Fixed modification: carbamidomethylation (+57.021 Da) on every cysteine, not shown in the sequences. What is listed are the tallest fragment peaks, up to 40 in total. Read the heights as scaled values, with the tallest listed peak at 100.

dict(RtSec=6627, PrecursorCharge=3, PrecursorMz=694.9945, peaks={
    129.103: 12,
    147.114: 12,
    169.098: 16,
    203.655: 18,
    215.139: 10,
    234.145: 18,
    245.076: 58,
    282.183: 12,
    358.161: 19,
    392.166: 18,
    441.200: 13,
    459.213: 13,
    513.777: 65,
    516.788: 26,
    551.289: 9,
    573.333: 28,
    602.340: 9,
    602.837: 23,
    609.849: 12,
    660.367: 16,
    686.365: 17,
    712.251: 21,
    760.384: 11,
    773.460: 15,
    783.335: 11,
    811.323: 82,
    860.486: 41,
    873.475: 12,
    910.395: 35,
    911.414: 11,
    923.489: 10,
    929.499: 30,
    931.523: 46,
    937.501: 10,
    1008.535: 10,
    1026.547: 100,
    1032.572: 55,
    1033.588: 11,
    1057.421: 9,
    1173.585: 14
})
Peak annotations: y1 +K = 147.114; y2 +S = 234.145; y8 = 929.499; y9 +P = 1026.547; y9^2 = 513.777; y10 +M[Oxidation] = 1173.585; y12^2 +VV = 686.365; b6 = 712.251; b7 +V = 811.323; b8 +V = 910.395; b9 +M[Oxidation] = 1057.421; y1-18 = 129.103; y9-18 = 1008.535
Putative IDs:
1) EEHSDNVVM[Oxidation]PPDQIIESK [fairly high]
Modifications: oxidation on M9 | Calculated monoisotopic mass: 2081.9576 Da | Share of listed intensity explained: 44% | Bond coverage: 7 of 17 | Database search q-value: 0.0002 | Protein: Titin (TTN, Q8WZ42) | Residues: 4026-4043 | Organism: Homo sapiens | Precursor neutral mass: 2081.962 Da | Order not fixed by the main ion series: E1-N6, P11-E16

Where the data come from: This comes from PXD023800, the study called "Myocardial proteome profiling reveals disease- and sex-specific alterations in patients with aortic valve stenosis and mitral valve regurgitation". Species of origin: Homo sapiens. Experimental condition: run type: pooled QC; method: Q Exactive HF-X, label-free data-dependent acquisition, unfractionated. enzyme=trypsin. The peptide ions were fragmented by HCD.